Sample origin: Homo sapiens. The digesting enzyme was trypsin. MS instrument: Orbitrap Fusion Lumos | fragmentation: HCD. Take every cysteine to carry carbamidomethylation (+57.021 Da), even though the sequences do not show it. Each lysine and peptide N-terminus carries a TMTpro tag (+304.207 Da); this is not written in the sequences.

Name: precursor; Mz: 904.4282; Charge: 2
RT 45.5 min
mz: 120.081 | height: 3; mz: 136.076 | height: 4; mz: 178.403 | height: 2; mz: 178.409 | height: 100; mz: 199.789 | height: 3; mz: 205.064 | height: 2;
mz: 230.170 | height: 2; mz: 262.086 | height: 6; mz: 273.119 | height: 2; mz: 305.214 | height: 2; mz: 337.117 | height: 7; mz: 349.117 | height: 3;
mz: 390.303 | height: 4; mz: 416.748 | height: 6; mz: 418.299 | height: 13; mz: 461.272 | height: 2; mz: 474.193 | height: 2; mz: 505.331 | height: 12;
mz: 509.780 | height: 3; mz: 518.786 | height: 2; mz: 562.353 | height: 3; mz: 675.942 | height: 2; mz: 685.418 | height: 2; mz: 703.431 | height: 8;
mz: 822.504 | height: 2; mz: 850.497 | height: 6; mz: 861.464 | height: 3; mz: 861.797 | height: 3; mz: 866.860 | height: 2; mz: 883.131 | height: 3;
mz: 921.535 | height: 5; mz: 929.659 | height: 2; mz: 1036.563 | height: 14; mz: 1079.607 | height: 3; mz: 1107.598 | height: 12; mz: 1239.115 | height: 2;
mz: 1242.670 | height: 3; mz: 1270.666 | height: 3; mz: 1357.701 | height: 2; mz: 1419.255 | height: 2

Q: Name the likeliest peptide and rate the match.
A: ISPTFADAYSNM[Oxidation]GN (prob. 0.99)

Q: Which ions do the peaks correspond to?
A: 120.081 -> immonium F | 136.076 -> immonium Y | 273.119 -> y3-CH4SO | 305.214 -> whole tag | 337.117 -> y3 | 349.117 -> internal SNM[Oxidation] | 390.303 -> a1 | 418.299 -> b1 | 474.193 -> y5-CH4SO | 505.331 -> b2 | 685.418 -> b4-H2O | 703.431 -> b4 | 822.504 -> a5 | 850.497 -> b5 | 921.535 -> b6 | 1036.563 -> b7 | 1079.607 -> a8 | 1107.598 -> b8 | 1242.670 -> a9 | 1270.666 -> b9 | 1357.701 -> b10

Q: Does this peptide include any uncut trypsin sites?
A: No site was missed.

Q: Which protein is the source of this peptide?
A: UDP-N-acetylglucosamine--peptide N-acetylglucosaminyltransferase 110 kDa subunit (OGT, O15294), residues 390 to 403.

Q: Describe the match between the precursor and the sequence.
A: We calculate m/z 904.4282, so the error is 0.0 ppm.

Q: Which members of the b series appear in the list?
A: b1, b2, b4, b5, b6, b7, b8, b9 and b10.